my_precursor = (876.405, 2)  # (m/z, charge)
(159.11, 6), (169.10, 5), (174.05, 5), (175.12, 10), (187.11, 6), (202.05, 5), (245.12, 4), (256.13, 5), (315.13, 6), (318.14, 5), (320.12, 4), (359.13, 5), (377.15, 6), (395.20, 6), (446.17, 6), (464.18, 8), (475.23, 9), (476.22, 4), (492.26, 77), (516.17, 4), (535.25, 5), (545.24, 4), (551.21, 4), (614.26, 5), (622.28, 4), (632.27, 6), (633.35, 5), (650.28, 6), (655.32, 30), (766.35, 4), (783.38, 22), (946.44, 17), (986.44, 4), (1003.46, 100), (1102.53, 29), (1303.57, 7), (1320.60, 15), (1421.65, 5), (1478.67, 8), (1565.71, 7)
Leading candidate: VSSGTW(diox)VGYQYPGYR
Assignment confidence: probable
Modified residues: dioxidation on W6
Share of listed intensity explained: 88%
Bonds covered: 12 of 14
Protein: Beta-crystallin B1 (CRYBB1, P07318)
Organism: Bos taurus
Residues whose order the peaks leave open: V1-S2, G13-Y14
What each peak is: 159.11 (a2); 169.10 (b2-H2O); 175.12 (y1); 187.11 (b2); 256.13 (b3-H2O); 318.14 (int W(diox)V); 320.12 (int TW(diox)); 359.13 (int GTW(diox)-H2O); 377.15 (int GTW(diox)); 395.20 (y3); 464.18 (int SGTW(diox)); 475.23 (y4-NH3); 492.26 (y4); 622.28 (a6); 632.27 (b6-H2O); 650.28 (b6); 655.32 (y5); 766.35 (y6-NH3); 783.38 (y6); 946.44 (y7); 986.44 (y8-NH3); 1003.46 (y8); 1102.53 (y9); 1303.57 (y10-NH3); 1320.60 (y10); 1421.65 (y11); 1478.67 (y12); 1565.71 (y13)

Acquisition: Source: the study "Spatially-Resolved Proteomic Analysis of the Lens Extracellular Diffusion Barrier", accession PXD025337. The origin of the sample is Bos taurus. Experimental condition: material: lens cortex (laser capture microdissected). Enzyme used for proteolysis: trypsin. Peptides were fragmented with HCD and the spectra were recorded on Q Exactive Plus.